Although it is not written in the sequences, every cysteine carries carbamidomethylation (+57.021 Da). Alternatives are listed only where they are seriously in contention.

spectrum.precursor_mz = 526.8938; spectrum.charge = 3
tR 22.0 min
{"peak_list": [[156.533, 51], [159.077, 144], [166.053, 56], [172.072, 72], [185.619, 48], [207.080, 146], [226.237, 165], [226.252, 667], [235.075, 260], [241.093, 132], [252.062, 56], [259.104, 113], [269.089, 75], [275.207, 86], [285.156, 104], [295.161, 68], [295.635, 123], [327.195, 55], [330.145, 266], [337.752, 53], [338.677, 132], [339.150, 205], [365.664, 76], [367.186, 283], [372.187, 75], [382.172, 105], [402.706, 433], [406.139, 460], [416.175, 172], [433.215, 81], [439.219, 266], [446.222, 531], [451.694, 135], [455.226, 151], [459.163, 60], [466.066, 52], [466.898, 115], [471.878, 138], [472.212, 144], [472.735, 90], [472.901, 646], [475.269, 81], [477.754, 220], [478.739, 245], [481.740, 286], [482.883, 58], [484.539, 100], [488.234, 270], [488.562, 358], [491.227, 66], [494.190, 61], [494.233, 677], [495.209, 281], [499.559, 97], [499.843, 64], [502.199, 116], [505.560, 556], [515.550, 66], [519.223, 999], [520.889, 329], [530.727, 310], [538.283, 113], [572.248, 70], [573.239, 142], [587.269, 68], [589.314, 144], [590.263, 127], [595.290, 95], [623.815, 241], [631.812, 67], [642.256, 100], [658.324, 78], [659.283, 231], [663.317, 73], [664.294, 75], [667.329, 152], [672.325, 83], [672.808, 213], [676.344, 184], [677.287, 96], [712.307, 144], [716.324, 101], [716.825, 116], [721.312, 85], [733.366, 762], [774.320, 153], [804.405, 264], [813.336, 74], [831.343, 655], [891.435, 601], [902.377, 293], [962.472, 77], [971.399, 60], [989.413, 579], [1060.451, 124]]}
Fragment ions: 275.207 (y_2), 573.239 (y_4), 774.320 (y_6), 831.343 (y_7), 416.175 (y_7 2+), 902.377 (y_8), 451.694 (y_8 2+), 989.413 (y_9), 495.209 (y_9 2+), 1060.451 (y_10), 530.727 (y_10 2+), 587.269 (y_11 2+), 672.808 (y_13 2+), 716.324 (y_14 2+), 235.075 (b_2), 406.139 (b_4), 519.223 (b_5), 590.263 (b_6), 677.287 (b_7), 475.269 (y_4-H3PO4), 589.314 (y_5-H3PO4), 295.161 (y_5-H3PO4 2+), 676.344 (y_6-H3PO4), 338.677 (y_6-H3PO4 2+), 733.366 (y_7-H3PO4), 813.336 (y_7-H2O), 367.186 (y_7-H3PO4 2+), 804.405 (y_8-H3PO4), 402.706 (y_8-H3PO4 2+), 891.435 (y_9-H3PO4), 971.399 (y_9-H2O), 446.222 (y_9-H3PO4 2+), 962.472 (y_10-H3PO4), 481.740 (y_10-H3PO4 2+), 538.283 (y_11-H3PO4 2+), 623.815 (y_13-H3PO4 2+), 664.294 (y_13-NH3 2+), 667.329 (y_14-H3PO4 2+), 455.226 (b_5-CH4SO), 502.199 (b_5-NH3), 572.248 (b_6-H2O), 659.283 (b_7-H2O), 207.080 (a_2), 491.227 (a_5), 494.233 (precursor-H3PO4 3+), 505.560 (precursor-CH4SO 3+), 520.889 (precursor-H2O 3+), 159.077 (internal AS), 172.072 (internal GN), 241.093 (internal SGN-H2O), 259.104 (internal SGN), 285.156 (internal GNL), 372.187 (internal SGNL), 716.825 (y_14 2+ isotope)
Leading candidate: M(+15.99)SGNLASAGSNS(+79.97)MKK
Reliability: 0.99
Share of listed intensity explained: 69% | Backbone bonds with an ion: 10 of 14 | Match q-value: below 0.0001 | Protein: (thale cress) hypothetical protein (AXX17_At1g73560, A0A178WI32) | Protein positions: 88-102 | Taxon: Arabidopsis thaliana

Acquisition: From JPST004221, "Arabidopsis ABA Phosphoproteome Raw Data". Organism: Arabidopsis thaliana. Experimental condition: strain: Col-0; genotype: wild type; material: shoot; treatment: abscisic acid (ABA); dose: 50 µM; time: 90 min; extract: phosphopeptide enrichment (HAMMOC). Enzyme used for proteolysis: trypsin. Acquired on Q Exactive with HCD.